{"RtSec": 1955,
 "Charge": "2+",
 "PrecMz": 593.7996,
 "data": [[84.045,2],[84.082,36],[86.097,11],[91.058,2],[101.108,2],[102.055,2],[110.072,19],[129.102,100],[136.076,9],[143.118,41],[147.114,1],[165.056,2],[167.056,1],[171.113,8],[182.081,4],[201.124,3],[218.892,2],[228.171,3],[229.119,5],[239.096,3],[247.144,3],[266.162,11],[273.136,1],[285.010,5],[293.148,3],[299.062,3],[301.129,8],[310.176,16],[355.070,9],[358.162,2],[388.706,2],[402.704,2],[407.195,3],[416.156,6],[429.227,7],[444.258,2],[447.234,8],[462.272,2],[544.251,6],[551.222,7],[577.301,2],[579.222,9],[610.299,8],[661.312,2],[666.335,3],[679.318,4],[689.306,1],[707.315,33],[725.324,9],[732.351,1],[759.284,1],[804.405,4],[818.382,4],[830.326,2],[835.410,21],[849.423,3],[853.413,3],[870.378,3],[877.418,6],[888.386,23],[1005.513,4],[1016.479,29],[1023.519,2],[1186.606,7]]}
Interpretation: AVKYDYHKY - 99%
Theoretical neutral mass: 1185.5819 Da
Intensity explained: 59%
Bond coverage: 7 of 8
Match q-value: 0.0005
Source protein: Endoribonuclease Dicer (DICER1, Q9UPY3)
Protein's organism: Homo sapiens
Neutral mass: 1185.585 Da
Stretches of unproven order: A1-V2
Ion assignments:
84.08 → K-NH3 immonium
101.11 → K immonium
110.07 → H immonium
136.08 → Y immonium
143.12 → a_2
171.11 → b_2
182.08 → y_1
228.17 → VK internal
266.16 → HK internal
273.14 → YH-CO internal
293.15 → y_2-NH3
301.13 → YH internal
310.18 → y_2
407.20 → KYD internal
416.16 → DYH internal
429.23 → y_3-H2O
444.26 → b_4-H2O
447.23 → y_3
462.27 → b_4
544.25 → DYHK internal
577.30 → b_5
579.22 → YDYH internal
610.30 → y_4
707.32 → y_5-H2O
725.32 → y_5
849.42 → a_7
870.38 → y_6-H2O
877.42 → b_7
888.39 → y_6
1005.51 → b_8
1016.48 → y_7

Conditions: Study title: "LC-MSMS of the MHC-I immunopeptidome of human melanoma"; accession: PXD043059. Source species: Homo sapiens. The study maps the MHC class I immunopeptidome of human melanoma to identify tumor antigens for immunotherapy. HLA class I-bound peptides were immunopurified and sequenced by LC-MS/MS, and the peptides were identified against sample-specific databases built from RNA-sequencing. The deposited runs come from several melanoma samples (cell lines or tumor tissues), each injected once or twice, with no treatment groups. Sample conditions: extract: MHC class I immunoprecipitated peptides. No enzymatic digestion preceded the measurement of these peptides. The mass spectrometer used for acquisition was orbitrap.